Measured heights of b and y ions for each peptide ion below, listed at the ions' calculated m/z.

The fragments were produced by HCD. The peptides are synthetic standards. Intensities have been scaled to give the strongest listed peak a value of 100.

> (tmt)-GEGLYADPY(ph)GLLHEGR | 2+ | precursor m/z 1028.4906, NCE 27
175.119 , 2 "y_1"
232.140 , 8 "y_2"
287.192 , 2 "b_1"
361.183 , 3 "y_3"
416.234 , 7 "b_2"
473.256 , 2 "b_3"
498.242 , 6 "y_4"
586.340 , 6 "b_4"
611.326 , 2 "y_5"
749.403 , 8 "b_5"
781.432 , 2 "y_7"
820.440 , 6 "b_6"
935.467 , 100 "b_7"
1121.514 , 84 "y_9"
1236.541 , 5 "y_10"
1307.578 , 3 "y_11"
1470.641 , 4 "y_12"
1558.739 , 3 "b_12"

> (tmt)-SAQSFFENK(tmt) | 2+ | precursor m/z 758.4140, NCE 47
317.202 , 100 "b_1"
376.276 , 34 "y_1"
388.239 , 72 "b_2"
490.319 , 32 "y_2"
516.298 , 77 "b_3"
603.330 , 64 "b_4"
619.361 , 14 "y_3"
750.398 , 21 "b_5"
766.430 , 14 "y_4"
897.467 , 8 "b_6"
913.498 , 3 "y_5"
1000.530 , 2 "y_6"
1026.509 , 3 "b_7"

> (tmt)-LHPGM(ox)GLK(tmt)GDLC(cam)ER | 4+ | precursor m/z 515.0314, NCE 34
175.119 , 9 "y_1"
240.660 , 6 "b_2++"
289.187 , 2 "b_3++"
317.697 , 14 "b_4++"
343.254 , 30 "b_1"
391.215 , 4 "b_5++"
419.726 , 4 "b_6++"
436.934 , 2 "b_8+++"
455.941 , 1 "b_9+++"
464.192 , 2 "y_3"
480.313 , 100 "b_2"
494.283 , 5 "b_10+++"
526.604 , 82 "y_12+++"
531.978 , 1 "b_11+++"
553.795 , 19 "y_7++"
577.276 , 13 "y_4"
610.337 , 7 "y_8++"
638.848 , 35 "y_9++"
692.303 , 1 "y_5"
712.365 , 13 "y_10++"
740.876 , 19 "y_11++"
749.325 , 8 "y_6"
789.402 , 4 "y_12++"

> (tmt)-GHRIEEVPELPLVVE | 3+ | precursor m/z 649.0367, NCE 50
148.060 , 35 "y_1"
247.129 , 20 "y_2"
287.192 , 3 "b_1"
290.679 , 8 "b_3++"
347.222 , 1 "b_4++"
411.743 , 19 "b_5++"
424.251 , 5 "b_2"
476.264 , 76 "b_6++"
525.798 , 41 "b_7++"
574.325 , 37 "b_8++"
580.352 , 4 "b_3"
638.846 , 100 "b_9++"
693.436 , 1 "b_4"
695.388 , 7 "b_10++"
822.478 , 7 "b_5"
951.521 , 24 "b_6"
1050.589 , 11 "b_7"
1147.642 , 1 "b_8"
1276.685 , 14 "b_9"